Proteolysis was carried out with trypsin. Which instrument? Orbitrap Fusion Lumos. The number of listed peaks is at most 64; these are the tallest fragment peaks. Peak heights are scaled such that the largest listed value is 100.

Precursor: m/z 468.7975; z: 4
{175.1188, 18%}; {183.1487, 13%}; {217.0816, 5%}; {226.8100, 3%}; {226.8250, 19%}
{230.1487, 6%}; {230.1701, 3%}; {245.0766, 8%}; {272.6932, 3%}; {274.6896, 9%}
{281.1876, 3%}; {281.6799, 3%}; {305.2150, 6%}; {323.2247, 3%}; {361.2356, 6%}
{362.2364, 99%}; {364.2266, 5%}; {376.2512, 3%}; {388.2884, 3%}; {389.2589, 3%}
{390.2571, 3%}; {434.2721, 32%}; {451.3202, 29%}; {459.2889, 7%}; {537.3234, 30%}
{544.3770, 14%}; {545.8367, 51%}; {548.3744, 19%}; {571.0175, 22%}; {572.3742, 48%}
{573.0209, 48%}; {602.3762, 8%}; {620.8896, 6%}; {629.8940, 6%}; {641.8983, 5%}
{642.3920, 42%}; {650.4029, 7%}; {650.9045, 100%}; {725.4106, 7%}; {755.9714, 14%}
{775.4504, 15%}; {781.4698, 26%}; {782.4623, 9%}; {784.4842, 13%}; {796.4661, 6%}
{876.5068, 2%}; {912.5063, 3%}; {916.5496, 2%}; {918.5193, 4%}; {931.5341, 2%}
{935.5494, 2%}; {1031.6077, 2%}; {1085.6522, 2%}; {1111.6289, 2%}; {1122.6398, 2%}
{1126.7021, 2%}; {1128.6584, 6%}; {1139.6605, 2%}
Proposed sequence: (+304.21)-GPIPLPTRK(+304.21)ER
ID confidence: very high
Elemental formula: C72[13C]14H148N20[15N]4O21 | Calculated mass: 1871.1602 Da | Precursor error: +0.4 ppm | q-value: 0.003 | Precursor neutral mass: 1871.161 Da | Order not fixed by the main ion series: P6-E10
Explained peaks: y1 (175.12), whole tag (305.22), b1 (362.24), y6 3+ (364.23), y8 3+ (434.27), b2 (459.29), y6-NH3 2+ (537.32), a3 (544.38), y6 2+ (545.84), b3 (572.37), y7 2+ (602.38), y8-H2O 2+ (641.90), y8-NH3 2+ (642.39), y8 2+ (650.90), y10 2+ (755.97), internal PTRK(+304.21)E (916.55)